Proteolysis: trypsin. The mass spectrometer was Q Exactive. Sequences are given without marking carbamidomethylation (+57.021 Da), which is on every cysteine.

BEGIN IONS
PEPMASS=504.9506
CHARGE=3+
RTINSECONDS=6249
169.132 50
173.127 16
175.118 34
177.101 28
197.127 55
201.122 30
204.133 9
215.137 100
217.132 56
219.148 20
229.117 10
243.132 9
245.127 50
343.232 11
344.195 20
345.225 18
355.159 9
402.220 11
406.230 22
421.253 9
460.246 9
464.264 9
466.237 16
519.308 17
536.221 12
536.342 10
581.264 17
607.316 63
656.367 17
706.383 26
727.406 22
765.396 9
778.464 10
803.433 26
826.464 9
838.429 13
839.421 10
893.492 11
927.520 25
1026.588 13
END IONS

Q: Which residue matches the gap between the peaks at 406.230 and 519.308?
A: A gap of 113.078 fits leucine or isoleucine (L/I), residue mass 113.084.

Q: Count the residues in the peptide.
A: Its length is 14 residues.

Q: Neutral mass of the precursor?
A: Computed: 1511.830 Da. Method: (m/z − 1.00728) × 3.

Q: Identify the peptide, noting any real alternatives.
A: EIPFVTVAHITTGK (0.99)

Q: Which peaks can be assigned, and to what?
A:
* 204.133 = y2
* 406.230 = y4
* 519.308 = y5
* 656.367 = y6
* 727.406 = y7
* 927.520 = y9
* 464.264 = y9++
* 1026.588 = y10
* 243.132 = b2
* 215.137 = a2
* 344.195 = internal PFV
* 421.253 = internal VAHI

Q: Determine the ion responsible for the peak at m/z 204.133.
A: m/z 204.133 is due to y2, that is, the last 2 residues (GK), charge 1+.

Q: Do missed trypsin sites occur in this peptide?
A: None were missed.

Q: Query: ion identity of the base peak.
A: m/z 215.137 is assigned as a2, that is, the first 2 residues (EI), charge 1+, minus CO.